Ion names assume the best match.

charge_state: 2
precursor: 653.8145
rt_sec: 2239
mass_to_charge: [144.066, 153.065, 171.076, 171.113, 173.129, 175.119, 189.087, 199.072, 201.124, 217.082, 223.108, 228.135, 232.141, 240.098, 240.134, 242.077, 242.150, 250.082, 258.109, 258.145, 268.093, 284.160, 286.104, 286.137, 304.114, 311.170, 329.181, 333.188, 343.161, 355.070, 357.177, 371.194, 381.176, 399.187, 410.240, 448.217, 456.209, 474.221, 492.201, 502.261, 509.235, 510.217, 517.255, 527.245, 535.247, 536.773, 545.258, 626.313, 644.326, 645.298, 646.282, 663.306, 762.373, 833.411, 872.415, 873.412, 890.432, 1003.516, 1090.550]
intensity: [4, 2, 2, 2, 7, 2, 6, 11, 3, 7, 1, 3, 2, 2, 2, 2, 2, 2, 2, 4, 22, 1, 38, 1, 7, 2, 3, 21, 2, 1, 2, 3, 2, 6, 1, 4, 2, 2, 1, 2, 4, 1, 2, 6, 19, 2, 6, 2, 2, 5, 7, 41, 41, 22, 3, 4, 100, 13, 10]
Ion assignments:
175.119 → y1 +R
232.141 → y2 +G
333.188 → y3 +T
448.217 → y4 +D
535.247 → y5 +S
663.306 → y6 +Q
762.373 → y7 +V
833.411 → y8 +A
890.432 → y9 +G
1003.516 → y10 +L
502.261 → y10^2
1090.550 → y11 +S
217.082 → b2 +DT
304.114 → b3 +S
474.221 → b5 +LG
545.258 → b6 +A
644.326 → b7 +V
646.282 → y6-17
872.415 → y9-18
873.412 → y9-17
536.773 → y11-18^2
199.072 → b2-18
286.104 → b3-18
399.187 → b4-18
456.209 → b5-18
527.245 → b6-18
626.313 → b7-18
189.087 → a2
645.298 → precursor-17^2
171.113 → LG internal
173.129 → SL-28 internal
201.124 → SL internal
228.135 → VQ internal
240.134 → SLG-18 internal
242.150 → LGA internal
258.145 → SLG internal
329.181 → SLGA internal
Possible peptides: {"DTSLGAVQSDTGR": "secure, 99%"}
Modifications: none
Elemental formula: C51H87N17O23
Monoisotopic mass: 1305.6161 Da
Error: -1.2 ppm
Explained intensity: 87%
Backbone bonds with an ion: 11 of 12
Protein match: Mucosal addressin cell adhesion molecule 1 (MADCAM1, Q13477)
Location: 64-76
Taxon: Homo sapiens
Residues whose order the peaks leave open: D1-T2

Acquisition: The sample analysed here came from Homo sapiens. Fragmentation mode: HCD.